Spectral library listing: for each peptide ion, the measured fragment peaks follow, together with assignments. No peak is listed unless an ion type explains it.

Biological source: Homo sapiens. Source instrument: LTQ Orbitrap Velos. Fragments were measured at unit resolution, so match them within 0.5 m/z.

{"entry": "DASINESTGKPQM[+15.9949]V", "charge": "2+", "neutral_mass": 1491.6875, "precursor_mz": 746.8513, "mz_values": [490.30,491.43,630.37,675.51,676.44,688.56,717.51,738.24,776.53,800.48,818.43,863.57,864.51,992.73,1003.68,1004.85,1106.63], "intensity_values": [999,237,203,581,288,200,196,185,185,154,155,513,139,190,544,206,523], "label": ["y4+","y4+ isotope","b6+","y6+","y6+ isotope","b13++","b7+","prec-H2O++","y7+","b8-H2O+","b8+","y8+","y8+ isotope","y9+","b10+","b10+ isotope","y10+"]}
Confidence: high, 99%

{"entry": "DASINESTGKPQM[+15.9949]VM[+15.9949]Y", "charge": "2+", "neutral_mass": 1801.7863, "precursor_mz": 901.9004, "mz_values": [359.27,613.43,630.49,765.53,783.50,800.47,928.54,985.62,986.64,1003.58,1004.58,1086.65,1087.55,1173.70,1174.78,1474.88], "intensity_values": [81,86,91,270,107,999,134,482,92,272,126,248,110,237,96,315], "label": ["a4+","b6-NH3+","b6+","y13++","y6-NH3+","y6+","y7+","y8+","y8+ isotope","b10+","b10+ isotope","y9+","y9+ isotope","y10+","y10+ isotope","b14+"]}
Confidence: high, 98%